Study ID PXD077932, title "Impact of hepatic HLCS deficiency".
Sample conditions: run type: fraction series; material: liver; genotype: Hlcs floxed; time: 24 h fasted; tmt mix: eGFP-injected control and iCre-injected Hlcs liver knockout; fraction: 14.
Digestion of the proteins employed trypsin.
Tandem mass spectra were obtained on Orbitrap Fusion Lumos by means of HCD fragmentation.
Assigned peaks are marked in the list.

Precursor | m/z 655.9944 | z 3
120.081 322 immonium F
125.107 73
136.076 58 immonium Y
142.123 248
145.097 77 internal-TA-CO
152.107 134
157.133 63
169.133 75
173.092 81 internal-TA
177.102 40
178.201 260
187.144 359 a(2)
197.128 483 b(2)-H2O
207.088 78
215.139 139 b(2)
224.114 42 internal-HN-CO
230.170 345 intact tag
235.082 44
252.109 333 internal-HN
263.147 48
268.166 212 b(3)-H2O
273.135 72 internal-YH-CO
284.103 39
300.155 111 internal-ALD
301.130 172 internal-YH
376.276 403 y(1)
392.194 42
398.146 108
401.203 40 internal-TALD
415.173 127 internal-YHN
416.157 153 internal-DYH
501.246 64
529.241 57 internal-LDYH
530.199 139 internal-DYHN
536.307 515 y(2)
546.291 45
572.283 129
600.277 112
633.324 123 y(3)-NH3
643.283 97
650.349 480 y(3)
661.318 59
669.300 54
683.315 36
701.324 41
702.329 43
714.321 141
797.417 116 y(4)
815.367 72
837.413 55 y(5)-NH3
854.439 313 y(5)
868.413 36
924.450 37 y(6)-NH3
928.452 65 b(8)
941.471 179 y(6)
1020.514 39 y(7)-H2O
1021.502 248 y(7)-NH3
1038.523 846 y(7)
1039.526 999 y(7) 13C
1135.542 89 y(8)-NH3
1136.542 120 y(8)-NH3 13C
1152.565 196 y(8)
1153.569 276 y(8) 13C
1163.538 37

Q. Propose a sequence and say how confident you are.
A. LTALDYHNPSGFNC(cam)K(tmt)
How sure: confident

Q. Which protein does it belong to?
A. RNA transcription, translation and transport factor protein (RTRAF, Q9CQE8), residues 6 to 20.

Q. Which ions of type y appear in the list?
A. y1, y2, y3, y4, y5, y6, y7 and y8.

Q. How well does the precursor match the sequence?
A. Calculation gives m/z 655.9945, hence an error of -0.2 ppm.

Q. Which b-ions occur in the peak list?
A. b2 and b8.